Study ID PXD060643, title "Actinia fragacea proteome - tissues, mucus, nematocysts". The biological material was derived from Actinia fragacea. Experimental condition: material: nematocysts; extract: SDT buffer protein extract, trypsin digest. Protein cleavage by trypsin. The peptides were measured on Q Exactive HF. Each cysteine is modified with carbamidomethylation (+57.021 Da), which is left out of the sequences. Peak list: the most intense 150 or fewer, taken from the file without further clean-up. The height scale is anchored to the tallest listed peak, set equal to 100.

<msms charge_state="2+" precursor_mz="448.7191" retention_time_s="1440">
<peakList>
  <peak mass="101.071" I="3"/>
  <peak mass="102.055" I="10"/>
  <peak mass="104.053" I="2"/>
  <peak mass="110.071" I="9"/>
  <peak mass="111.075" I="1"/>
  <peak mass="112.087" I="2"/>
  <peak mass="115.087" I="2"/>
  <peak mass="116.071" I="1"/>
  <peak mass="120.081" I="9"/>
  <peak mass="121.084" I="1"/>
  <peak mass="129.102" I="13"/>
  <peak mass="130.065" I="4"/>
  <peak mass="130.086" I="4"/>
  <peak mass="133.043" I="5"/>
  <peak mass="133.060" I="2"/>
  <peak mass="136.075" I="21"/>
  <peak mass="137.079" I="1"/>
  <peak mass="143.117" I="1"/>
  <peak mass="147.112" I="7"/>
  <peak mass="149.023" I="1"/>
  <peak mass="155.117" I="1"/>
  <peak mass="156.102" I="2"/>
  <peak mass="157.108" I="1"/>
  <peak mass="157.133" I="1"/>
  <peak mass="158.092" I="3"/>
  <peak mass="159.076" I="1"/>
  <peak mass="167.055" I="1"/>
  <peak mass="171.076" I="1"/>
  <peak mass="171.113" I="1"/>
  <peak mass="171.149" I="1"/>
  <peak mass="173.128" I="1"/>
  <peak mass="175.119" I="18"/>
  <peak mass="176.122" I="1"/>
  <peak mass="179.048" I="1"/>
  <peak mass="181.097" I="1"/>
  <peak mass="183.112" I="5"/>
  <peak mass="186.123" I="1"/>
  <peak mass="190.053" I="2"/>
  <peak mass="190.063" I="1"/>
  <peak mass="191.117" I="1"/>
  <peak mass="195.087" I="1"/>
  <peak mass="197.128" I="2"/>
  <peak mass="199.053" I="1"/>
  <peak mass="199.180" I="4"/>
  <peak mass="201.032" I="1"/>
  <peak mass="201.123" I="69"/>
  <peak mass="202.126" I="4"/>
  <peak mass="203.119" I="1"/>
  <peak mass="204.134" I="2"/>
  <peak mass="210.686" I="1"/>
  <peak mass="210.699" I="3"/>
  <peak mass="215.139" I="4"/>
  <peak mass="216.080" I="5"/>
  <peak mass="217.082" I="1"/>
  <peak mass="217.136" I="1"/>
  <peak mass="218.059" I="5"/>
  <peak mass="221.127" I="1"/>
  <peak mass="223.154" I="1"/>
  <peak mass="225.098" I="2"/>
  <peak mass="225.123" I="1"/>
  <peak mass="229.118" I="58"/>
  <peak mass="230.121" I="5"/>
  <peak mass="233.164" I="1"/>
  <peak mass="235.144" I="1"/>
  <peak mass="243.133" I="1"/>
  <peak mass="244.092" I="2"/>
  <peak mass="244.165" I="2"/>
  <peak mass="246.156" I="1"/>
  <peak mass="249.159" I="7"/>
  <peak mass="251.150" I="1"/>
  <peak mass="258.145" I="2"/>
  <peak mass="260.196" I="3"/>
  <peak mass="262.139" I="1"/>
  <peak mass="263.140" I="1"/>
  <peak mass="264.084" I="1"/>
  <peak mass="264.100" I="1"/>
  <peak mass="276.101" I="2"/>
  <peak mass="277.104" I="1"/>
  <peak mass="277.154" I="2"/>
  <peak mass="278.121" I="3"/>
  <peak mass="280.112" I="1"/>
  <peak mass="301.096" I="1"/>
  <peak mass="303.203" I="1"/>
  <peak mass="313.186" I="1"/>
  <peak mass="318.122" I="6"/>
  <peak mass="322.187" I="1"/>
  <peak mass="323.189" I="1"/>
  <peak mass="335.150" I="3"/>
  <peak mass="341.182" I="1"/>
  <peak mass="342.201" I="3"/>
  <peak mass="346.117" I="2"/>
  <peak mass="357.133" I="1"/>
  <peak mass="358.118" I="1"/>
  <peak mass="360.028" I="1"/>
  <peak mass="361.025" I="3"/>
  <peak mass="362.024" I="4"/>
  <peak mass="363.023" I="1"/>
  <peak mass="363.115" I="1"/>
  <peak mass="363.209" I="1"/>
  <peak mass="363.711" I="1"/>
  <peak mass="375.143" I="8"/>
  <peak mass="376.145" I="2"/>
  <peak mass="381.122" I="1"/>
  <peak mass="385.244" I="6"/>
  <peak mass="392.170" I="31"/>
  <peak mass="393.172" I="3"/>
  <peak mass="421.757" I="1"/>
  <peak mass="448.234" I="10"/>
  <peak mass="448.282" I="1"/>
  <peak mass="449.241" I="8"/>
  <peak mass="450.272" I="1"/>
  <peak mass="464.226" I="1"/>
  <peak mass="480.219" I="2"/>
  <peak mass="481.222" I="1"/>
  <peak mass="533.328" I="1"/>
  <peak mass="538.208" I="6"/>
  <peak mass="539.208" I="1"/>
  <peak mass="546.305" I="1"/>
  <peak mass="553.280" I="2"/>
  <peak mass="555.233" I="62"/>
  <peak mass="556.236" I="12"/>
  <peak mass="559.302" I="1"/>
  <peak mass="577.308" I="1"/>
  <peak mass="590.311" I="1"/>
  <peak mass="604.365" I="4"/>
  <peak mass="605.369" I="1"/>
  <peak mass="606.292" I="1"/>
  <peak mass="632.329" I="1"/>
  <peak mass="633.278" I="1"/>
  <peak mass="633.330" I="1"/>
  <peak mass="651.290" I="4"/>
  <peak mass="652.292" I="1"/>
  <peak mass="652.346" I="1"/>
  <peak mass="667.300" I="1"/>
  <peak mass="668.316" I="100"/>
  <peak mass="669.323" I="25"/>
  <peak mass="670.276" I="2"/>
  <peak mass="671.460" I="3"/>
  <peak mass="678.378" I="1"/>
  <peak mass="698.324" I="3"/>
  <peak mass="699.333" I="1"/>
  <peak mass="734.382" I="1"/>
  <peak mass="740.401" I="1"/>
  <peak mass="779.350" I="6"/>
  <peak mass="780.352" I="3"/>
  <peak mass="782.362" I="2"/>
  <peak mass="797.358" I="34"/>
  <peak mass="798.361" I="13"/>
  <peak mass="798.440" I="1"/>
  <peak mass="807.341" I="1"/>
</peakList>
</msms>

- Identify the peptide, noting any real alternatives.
  VELYGCR
Certainty: 99%

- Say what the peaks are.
  102.055 immonium E, 112.087 immonium R-17, 133.043 immonium C(cam), 136.075 immonium Y, 137.079 immonium Y M+1, 157.108 y(1)-18, 158.092 y(1)-17, 175.119 y(1), 176.122 y(1) M+1, 190.063 internal-GC-28, 201.123 a(2), 202.126 a(2) M+1, 215.139 internal-EL-28, 218.059 internal-GC, 225.123 internal-EL-18, 229.118 b(2), 230.121 b(2) M+1, 243.133 internal-EL, 249.159 internal-LY-28, 277.154 internal-LY, 278.121 y(4)^2, 318.122 y(2)-17, 335.150 y(2), 342.201 b(3), 375.143 y(3)-17, 376.145 y(3)-17 M+1, 381.122 internal-YGC, 392.170 y(3), 393.172 y(3) M+1, 538.208 y(4)-17, 539.208 y(4)-17 M+1, 555.233 y(4), 556.236 y(4) M+1, 651.290 y(5)-17, 652.292 y(5)-17 M+1, 668.316 y(5), 669.323 y(5) M+1, 779.350 y(6)-18, 780.352 y(6)-18 M+1, 797.358 y(6), 798.361 y(6) M+1